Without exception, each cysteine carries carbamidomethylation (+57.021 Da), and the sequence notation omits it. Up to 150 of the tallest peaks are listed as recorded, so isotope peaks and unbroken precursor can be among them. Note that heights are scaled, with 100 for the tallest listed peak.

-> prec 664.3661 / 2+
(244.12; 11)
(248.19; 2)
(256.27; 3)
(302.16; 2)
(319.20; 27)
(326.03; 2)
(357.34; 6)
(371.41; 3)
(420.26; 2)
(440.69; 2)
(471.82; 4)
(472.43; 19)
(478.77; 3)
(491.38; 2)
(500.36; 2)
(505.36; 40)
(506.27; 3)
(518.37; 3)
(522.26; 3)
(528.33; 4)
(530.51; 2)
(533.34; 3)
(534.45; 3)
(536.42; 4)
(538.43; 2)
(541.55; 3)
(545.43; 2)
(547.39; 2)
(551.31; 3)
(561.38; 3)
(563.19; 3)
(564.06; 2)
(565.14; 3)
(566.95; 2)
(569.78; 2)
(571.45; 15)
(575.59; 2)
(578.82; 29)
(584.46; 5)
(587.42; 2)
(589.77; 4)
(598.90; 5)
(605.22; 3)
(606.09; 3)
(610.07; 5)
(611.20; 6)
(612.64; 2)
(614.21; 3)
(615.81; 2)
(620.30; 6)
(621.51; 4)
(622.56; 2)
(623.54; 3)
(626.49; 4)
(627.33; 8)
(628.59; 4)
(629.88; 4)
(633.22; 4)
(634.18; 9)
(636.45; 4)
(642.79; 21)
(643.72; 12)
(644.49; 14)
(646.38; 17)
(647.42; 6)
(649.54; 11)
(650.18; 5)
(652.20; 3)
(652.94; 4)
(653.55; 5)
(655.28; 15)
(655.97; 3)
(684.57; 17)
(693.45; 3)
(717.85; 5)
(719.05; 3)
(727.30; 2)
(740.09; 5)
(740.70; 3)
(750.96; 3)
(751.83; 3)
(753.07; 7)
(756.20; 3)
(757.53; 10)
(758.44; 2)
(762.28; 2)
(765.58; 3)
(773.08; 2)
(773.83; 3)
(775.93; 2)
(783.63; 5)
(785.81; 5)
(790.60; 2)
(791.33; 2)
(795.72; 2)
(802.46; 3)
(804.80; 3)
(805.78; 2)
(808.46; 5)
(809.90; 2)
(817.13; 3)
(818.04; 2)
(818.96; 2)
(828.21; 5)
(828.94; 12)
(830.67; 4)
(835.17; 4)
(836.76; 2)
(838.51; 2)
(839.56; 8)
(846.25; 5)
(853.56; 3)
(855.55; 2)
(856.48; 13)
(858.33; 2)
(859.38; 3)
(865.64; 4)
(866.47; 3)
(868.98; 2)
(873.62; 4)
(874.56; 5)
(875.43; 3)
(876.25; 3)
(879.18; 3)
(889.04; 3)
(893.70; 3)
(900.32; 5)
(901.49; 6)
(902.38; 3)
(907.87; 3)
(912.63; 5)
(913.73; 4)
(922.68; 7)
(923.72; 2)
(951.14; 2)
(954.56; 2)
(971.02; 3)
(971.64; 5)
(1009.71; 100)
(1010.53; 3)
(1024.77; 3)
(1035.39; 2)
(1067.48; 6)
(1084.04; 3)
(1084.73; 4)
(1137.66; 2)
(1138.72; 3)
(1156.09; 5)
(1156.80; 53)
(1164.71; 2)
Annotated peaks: 244.12 y2 | 319.20 b2 | 357.34 y3 | 472.43 y4 | 505.36 y9^2 | 528.33 b4-17 | 571.45 y5 | 578.82 y10^2 | 627.33 b5-17 | 644.49 b5 | 655.28 precursor-18^2 | 684.57 y6 | 757.53 b6 | 758.44 b6+i | 765.58 y7-18 | 783.63 y7 | 838.51 b7-18 | 839.56 b7-17 | 856.48 b7 | 912.63 y8 | 954.56 b8-17 | 971.64 b8 | 1009.71 y9 | 1010.53 y9+i | 1084.73 b9 | 1138.72 y10-18 | 1156.80 y10 | 1164.71 b10-17
Putative IDs: {"(+43.01)-QFPEVLVDLPK": "90%"}
Elemental formula: C62H98N14O18
Monoisotopic mass: 1326.7184 Da
Precursor error: -0.5 ppm
Protein match: Uncharacterized isomerase YfhB (yfhB, O31570)
Residues: 183-193
Taxon: Bacillus subtilis

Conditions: Origin (species): Bacillus subtilis subsp. subtilis str. 168. The sample: strain: 168 trp+; material: cells; extract: Lys-C digest; method: LTQ Orbitrap Elite, CID. Note that fragmentation was by CID. Fragment masses are of low resolution, good to about 0.5 m/z.